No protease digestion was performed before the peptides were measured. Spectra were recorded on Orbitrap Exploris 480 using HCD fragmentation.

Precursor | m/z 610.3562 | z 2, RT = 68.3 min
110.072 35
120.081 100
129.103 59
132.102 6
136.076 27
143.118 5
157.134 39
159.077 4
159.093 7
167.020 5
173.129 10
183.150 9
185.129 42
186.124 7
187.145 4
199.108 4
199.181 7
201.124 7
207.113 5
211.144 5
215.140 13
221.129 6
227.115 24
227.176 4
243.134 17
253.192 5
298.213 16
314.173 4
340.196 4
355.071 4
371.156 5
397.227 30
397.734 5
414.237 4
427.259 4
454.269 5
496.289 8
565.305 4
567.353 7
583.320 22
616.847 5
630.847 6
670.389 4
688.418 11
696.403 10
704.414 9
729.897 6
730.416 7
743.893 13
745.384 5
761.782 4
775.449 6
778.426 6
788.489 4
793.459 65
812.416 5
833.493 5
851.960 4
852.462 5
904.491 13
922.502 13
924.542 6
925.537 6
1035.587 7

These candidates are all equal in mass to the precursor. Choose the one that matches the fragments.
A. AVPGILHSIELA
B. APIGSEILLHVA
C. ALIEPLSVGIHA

C, peptide ALIEPLSVGIHA.

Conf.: almost certain
Identified fragments: 110.072: imm(H), 157.134: a2+, 173.129: internal LS-CO, 183.150: internal PL-CO, 185.129: b2+, 199.181: internal LI-CO, 201.124: internal LS, 211.144: internal PL, 215.140: internal IE-CO, 227.115: y2+, 227.176: internal LI, 243.134: internal IE, 298.213: b3+, 340.196: y3+, 427.259: b4+, 454.269: internal PLSVG, 496.289: y5+, 565.305: y6-H2O+, 567.353: internal PLSVGI, 583.320: y6+, 696.403: y7+, 775.449: y8-H2O+, 793.459: y8+, 904.491: y9-H2O+, 922.502: y9+, 1035.587: y10+